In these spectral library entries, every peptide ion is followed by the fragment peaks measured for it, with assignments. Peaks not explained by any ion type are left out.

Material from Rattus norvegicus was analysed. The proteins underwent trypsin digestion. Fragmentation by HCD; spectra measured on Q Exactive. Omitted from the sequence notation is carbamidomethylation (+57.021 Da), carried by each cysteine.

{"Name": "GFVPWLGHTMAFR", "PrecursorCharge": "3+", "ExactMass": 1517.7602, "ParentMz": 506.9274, "ions": {"159.092": [23, "imm. W"], "169.133": [4, "VP-CO internal"], "175.119": [15, "y1"], "177.102": [100, "a2"], "187.087": [5, "b2-H2O"], "195.088": [4, "GH internal"], "197.129": [5, "VP internal"], "205.097": [70, "b2"], "256.144": [50, "PW-CO internal"], "272.174": [11, "WL-CO internal"], "284.139": [58, "PW internal"], "300.172": [4, "WL internal"], "304.165": [5, "b3"], "305.164": [4, "y2-NH3"], "393.223": [10, "y3"], "397.223": [9, "PWL internal"], "410.202": [4, "y7^2"], "524.265": [11, "y4"], "551.274": [4, "y9-NH3^2"], "559.781": [5, "y9^2"], "591.300": [4, "PWLGH internal"], "608.306": [14, "y10^2"], "625.313": [22, "y5"], "762.365": [14, "y6"], "801.374": [4, "y7-H2O"], "819.391": [62, "y7"], "932.475": [55, "y8"], "1118.551": [10, "y9"]}}
Confidence: high

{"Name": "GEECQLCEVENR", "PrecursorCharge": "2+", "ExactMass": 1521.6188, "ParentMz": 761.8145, "ions": {"159.076": [31, "a2"], "175.119": [39, "y1"], "187.071": [39, "b2"], "272.071": [14, "EC-H2O internal"], "289.097": [26, "CQ internal"], "289.162": [36, "y2"], "290.080": [12, "EC internal"], "316.114": [21, "b3"], "418.204": [30, "y3"], "517.272": [33, "y4"], "646.311": [24, "y5"], "806.345": [100, "y6"], "919.427": [81, "y7"], "1047.479": [36, "y8"], "1207.508": [22, "y9"]}}
Confidence: high

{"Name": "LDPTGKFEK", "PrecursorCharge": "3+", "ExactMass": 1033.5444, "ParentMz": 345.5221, "ions": {"147.113": [100, "y1"], "201.123": [46, "a2"], "229.119": [24, "b2"], "355.197": [38, "y6^2"], "423.222": [27, "y3"], "608.342": [35, "y5"], "709.386": [57, "y6"]}}
Confidence: high

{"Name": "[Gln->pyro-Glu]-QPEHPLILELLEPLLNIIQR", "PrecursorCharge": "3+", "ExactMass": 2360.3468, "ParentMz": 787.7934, "ions": {"175.119": [11, "y1"], "183.149": [25, "PL-CO internal"], "199.181": [12, "LI-CO internal"], "211.145": [17, "PL internal"], "215.140": [5, "LE-CO internal"], "227.176": [10, "LI internal"], "243.135": [16, "LE internal"], "303.178": [7, "y2"], "324.230": [5, "PLI internal"], "416.260": [12, "y3"], "438.273": [4, "PLLN internal"], "529.347": [8, "y4"], "643.387": [23, "y5"], "685.326": [11, "b6"], "756.478": [28, "y6"], "798.418": [26, "b7"], "869.559": [10, "y7"], "911.500": [17, "b8"], "966.608": [100, "y8"], "1040.542": [62, "b9"], "1095.651": [26, "y9"], "1153.628": [46, "b10"], "1266.718": [11, "b11"], "1395.740": [15, "b12"]}}
Confidence: high